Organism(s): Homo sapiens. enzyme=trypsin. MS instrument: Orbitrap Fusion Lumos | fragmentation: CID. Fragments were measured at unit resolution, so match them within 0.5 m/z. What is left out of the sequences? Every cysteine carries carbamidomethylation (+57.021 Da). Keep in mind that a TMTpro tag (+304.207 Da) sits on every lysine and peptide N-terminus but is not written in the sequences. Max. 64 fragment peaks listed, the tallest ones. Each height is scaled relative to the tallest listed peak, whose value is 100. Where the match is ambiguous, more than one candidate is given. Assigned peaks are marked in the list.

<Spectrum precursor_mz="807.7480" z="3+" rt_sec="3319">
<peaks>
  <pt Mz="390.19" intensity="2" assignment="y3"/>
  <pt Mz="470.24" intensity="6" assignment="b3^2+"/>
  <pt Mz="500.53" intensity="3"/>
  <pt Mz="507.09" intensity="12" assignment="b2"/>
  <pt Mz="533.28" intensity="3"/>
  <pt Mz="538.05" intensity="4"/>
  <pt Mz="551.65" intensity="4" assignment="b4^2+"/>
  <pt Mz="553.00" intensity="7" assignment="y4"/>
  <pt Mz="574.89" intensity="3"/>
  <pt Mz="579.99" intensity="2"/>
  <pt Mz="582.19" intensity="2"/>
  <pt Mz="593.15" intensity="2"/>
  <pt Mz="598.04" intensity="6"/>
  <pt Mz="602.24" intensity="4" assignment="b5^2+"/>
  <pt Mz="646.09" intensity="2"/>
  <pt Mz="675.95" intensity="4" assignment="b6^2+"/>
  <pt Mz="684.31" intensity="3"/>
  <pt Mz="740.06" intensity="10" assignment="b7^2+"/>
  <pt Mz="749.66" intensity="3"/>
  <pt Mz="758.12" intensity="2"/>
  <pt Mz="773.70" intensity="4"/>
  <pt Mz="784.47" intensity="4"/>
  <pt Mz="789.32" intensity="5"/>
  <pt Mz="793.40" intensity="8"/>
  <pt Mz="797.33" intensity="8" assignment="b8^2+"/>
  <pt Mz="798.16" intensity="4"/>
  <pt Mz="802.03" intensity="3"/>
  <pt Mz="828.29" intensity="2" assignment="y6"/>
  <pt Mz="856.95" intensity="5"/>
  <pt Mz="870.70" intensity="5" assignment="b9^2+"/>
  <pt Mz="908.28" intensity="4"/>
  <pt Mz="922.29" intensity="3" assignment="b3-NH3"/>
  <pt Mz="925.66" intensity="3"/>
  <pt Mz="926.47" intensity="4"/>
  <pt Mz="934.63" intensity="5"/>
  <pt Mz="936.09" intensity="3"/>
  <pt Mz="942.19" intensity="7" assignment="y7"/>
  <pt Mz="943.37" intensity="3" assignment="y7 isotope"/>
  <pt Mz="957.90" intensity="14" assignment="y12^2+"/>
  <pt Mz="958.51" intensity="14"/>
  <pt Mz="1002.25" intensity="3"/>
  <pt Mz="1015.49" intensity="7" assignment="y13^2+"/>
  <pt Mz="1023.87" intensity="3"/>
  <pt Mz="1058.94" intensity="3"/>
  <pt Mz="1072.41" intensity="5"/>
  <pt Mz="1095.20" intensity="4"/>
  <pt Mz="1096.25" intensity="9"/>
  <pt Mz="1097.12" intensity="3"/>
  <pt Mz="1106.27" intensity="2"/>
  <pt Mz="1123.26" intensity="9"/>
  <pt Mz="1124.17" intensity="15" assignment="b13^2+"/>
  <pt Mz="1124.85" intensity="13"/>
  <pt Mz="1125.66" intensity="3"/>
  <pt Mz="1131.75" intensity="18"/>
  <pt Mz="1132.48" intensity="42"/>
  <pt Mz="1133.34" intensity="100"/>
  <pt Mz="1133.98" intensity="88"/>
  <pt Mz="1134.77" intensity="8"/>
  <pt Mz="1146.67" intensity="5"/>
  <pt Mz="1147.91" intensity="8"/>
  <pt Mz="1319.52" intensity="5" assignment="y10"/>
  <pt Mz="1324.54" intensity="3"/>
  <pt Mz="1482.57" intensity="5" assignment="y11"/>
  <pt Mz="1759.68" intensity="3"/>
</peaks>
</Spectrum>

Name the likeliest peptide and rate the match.
SDKYTFENFQYQSR (prob. 99%)

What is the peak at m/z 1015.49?
You are looking at y13^2+ at m/z 1015.49, which corresponds to the last 13 residues (DKYTFENFQYQSR), charge 2+.

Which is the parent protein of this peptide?
Myozenin-2 (MYOZ2, Q9NPC6), residues 65 to 78.